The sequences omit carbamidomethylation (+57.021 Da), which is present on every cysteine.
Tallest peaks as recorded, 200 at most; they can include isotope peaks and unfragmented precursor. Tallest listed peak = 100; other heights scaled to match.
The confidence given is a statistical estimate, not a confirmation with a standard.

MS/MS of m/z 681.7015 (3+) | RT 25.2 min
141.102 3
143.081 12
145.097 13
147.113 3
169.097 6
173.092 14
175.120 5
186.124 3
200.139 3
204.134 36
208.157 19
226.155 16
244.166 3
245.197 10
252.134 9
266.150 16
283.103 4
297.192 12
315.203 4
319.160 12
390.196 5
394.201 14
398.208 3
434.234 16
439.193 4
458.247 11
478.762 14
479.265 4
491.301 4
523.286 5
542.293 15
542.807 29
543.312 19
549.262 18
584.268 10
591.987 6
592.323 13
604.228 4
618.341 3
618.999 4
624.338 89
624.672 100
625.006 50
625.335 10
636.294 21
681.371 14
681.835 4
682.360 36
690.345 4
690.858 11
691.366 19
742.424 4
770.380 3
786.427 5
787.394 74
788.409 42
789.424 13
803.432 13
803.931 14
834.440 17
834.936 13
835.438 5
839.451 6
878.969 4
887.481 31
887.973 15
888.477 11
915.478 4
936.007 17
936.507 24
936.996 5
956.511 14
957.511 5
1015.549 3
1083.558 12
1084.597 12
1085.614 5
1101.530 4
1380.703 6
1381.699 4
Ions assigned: [(624.672, "y19^3 13C"), (624.338, "y19^3"), (787.394, "y8"), (625.006, "y19^3 13C2"), (204.134, "y2"), (887.481, "y18^2"), (936.507, "y19^2 13C"), (936.007, "y19^2"), (266.150, "internal PPA"), (542.293, "y11^2"), (173.092, "b2"), (394.201, "y8^2"), (803.931, "y16^2 13C"), (145.097, "a2"), (803.432, "y16^2"), (297.192, "internal APK"), (319.160, "y3"), (690.858, "y14^2"), (458.247, "y9^2"), (584.268, "internal PTAQAN[+0.9840]"), (625.335, "y19^3 13C3"), (252.134, "b3-H2O"), (591.987, "y18^3"), (1380.703, "y14"), (523.286, "internal PKPAE"), (390.196, "y4"), (690.345, "y7"), (491.301, "internal PPAPK"), (878.969, "y18-NH3^2"), (1381.699, "y14 13C"), (915.478, "y9"), (742.424, "b8-H2O"), (186.124, "y2-H2O"), (147.113, "y1")]
Top hit: ATPPAPKPAEPAKPTAQAN[+0.9840]GK
Est. probability: 0.99
Error: +1.5 ppm
Matched intensity: 56%
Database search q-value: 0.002
Protein match: Uncharacterized protein (RAM_00170, A0A9R0U4E8)
Residues the ladder does not order: A1-T2, P4-A5, P6-K7, P8-E10, P11-A12, T15-Q17

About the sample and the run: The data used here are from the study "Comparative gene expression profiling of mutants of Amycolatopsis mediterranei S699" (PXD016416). The sample was sourced from Amycolatopsis mediterranei S699. Proteome profiling compares wild type Amycolatopsis mediterranei S699 with the mutant DCO#34, which produces 24-desmethylrifamycin B, at 42 h and 96 h of growth to study how rifamycin and its analog are made. A strain that does not produce the analog serves as negative control. Peptides were produced with trypsin as the protease. The instrument used was Q Exactive.